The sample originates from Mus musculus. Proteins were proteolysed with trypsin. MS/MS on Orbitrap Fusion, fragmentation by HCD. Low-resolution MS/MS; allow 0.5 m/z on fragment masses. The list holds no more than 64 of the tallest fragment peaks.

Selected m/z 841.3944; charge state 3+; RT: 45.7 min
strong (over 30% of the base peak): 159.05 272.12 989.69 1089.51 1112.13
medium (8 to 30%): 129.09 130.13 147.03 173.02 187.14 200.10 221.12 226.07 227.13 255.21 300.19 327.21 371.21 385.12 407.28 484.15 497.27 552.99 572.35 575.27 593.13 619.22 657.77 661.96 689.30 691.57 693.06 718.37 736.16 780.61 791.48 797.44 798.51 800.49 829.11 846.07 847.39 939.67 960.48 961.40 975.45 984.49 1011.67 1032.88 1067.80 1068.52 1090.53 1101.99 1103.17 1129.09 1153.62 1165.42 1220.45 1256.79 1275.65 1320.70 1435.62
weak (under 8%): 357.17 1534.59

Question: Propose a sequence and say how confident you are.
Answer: WLSASVNDDVDTDEESAQLRGSK
P(correct): 0.99

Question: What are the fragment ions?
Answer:
1112.13  y21++
272.12  a2
159.05  imm(W)
989.69  y18++
129.09  y1-H2O
1068.52  y20++
300.19  b2
939.67  y17++
975.45  y9
1103.17  y21-H2O++
1032.88  y19++
718.37  y13++
407.28  y11+++
1320.70  y12
1435.62  y13
689.30  y19+++
552.99  y10++
147.03  y1
1534.59  y14

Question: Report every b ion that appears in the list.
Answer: b2.

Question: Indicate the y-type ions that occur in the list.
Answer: y1, y9, y10, y11, y12, y13, y14, y17, y18, y19, y20 and y21.